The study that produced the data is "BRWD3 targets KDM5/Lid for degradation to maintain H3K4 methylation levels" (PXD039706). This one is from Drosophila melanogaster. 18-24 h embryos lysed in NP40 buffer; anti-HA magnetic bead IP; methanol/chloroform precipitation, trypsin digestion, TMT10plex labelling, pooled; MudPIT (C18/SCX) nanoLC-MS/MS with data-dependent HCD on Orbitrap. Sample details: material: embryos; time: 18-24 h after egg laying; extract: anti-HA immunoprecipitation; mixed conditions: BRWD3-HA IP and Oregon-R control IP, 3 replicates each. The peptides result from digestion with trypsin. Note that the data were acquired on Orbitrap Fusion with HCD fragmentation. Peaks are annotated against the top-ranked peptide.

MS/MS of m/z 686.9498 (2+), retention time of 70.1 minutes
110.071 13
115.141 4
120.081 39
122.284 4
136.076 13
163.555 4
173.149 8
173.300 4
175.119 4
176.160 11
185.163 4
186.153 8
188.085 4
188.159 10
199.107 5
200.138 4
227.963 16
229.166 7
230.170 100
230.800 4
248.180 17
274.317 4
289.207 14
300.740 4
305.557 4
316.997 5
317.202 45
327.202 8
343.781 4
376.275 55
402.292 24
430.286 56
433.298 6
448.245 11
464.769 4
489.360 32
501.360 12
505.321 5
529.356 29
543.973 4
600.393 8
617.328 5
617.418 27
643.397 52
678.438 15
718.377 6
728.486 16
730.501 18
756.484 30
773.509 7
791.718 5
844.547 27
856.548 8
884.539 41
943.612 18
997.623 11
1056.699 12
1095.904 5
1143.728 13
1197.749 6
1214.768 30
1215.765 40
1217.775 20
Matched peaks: {"y1 +K[TMT6plex]": 376.28, "y2 +L": 489.36, "y3 +Q": 617.42, "y4 +L": 730.50, "y5 +N": 844.55, "y6 +V": 943.61, "y7 +L": 1056.70, "b1 +[TMT6plex]-S": 317.20, "b2 +L": 430.29, "b3 +V": 529.36, "b4 +N": 643.40, "b5 +L": 756.48, "b6 +Q": 884.54, "b7 +L": 997.62, "y3-17": 600.39, "a1": 289.21, "a2": 402.29, "a3": 501.36, "a5": 728.49, "a6": 856.55, "precursor-17(2+)": 678.44, "int(LVN)": 327.20, "intact tag": 230.17}
Rank 1: [TMT6plex]-SLVNLQLK[TMT6plex] [very high, 99%]
Formula: C57[13C]8H115N13[15N]2O16; Mass error: -0.4 ppm; Explained intensity: 64%; Cleavages seen: 7 of 7; Residues the ladder does not order: none